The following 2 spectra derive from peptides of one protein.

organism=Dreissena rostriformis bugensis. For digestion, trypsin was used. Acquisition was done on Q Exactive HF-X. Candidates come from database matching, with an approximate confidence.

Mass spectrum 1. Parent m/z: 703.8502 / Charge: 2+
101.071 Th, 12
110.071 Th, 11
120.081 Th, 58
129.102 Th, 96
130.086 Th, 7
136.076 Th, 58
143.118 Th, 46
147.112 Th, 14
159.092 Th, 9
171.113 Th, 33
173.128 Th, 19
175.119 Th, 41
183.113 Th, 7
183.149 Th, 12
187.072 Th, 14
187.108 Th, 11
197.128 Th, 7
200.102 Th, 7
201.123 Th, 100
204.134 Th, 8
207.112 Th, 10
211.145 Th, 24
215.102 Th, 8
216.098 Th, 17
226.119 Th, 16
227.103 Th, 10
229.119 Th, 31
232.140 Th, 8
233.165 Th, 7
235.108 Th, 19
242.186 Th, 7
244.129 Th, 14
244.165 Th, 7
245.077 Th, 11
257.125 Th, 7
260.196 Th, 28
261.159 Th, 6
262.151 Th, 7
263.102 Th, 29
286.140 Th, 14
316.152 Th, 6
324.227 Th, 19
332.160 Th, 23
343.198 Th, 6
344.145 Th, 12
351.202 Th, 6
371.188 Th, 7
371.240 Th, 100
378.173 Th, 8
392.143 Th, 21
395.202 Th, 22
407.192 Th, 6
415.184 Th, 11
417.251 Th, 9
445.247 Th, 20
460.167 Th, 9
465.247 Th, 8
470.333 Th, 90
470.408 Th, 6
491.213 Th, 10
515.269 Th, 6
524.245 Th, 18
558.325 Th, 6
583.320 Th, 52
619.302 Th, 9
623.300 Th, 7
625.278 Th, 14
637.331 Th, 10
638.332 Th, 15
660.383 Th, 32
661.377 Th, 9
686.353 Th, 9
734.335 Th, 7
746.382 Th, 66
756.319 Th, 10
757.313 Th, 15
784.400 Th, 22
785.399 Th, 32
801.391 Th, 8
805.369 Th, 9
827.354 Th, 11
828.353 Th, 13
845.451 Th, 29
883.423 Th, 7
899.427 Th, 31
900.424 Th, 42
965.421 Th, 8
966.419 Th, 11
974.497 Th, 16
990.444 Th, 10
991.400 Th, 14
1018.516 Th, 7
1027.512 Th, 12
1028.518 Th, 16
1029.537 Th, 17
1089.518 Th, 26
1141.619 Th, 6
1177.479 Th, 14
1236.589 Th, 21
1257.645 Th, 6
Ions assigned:
175.12: y1
371.24: y3
583.32: y5
746.38: y6
845.45: y7
974.50: y8
1089.52: y9
1236.59: y10
171.11: b2
143.12: a2
344.15: int(DEV)
392.14: int(FDE)
491.21: int(VFDE)
120.08: imm F
136.08: imm Y
Top hit: AVFDEVYPDPVR (0.99)

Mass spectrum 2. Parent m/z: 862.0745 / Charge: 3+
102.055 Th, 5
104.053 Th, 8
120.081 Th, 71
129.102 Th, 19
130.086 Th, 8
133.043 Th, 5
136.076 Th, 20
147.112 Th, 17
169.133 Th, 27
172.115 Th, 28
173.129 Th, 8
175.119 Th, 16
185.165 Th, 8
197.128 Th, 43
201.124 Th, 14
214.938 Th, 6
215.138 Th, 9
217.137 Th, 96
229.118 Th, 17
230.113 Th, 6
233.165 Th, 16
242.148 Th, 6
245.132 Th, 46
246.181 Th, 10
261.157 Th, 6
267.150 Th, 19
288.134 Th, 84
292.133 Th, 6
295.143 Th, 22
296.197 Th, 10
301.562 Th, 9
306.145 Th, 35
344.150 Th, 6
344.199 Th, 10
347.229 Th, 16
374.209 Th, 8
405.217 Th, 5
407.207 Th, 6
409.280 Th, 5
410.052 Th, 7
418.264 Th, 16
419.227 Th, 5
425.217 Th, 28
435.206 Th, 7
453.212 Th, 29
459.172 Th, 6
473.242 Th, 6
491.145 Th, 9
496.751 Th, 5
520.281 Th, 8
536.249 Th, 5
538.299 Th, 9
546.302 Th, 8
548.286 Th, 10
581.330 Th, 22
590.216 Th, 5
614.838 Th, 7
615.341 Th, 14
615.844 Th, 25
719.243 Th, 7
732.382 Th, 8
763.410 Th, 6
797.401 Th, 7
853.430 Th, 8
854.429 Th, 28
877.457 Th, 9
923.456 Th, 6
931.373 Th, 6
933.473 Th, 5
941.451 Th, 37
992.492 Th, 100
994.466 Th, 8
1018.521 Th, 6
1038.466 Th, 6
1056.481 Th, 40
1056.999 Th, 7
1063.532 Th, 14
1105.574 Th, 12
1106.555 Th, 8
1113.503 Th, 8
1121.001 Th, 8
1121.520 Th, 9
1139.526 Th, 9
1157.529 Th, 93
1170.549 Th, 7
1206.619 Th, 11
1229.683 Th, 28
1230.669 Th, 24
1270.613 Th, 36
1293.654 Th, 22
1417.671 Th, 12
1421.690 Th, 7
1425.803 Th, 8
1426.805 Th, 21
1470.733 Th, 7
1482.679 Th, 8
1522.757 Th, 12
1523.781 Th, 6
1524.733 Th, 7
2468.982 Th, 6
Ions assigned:
175.12: y1
546.30: y4
732.38: y5
992.49: y7
496.75: y7++
1105.57: y8
1206.62: y9
1293.65: y10
1421.69: y11
1522.76: y12
1056.48: y17++
1121.00: y18++
1170.55: y19++
245.13: b2
344.20: b3
473.24: b4
1139.53: b19-NH3++
217.14: a2
374.21: int(IPY)
459.17: int(DDEV)
491.15: int(EMDD)
102.06: imm E
104.05: imm M
136.08: imm Y
Top hit: MIVEMDDEVTQSTIPYWQKDR (0.99)

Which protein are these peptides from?
Alanine--tRNA ligase (DPMN_169393, A0A9D4DV47, Dreissena polymorpha).

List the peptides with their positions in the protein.
AVFDEVYPDPVR (521-532), MIVEMDDEVTQSTIPYWQKDR (635-655).

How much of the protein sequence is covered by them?
Residue count: 33 covered of 805 total (4%).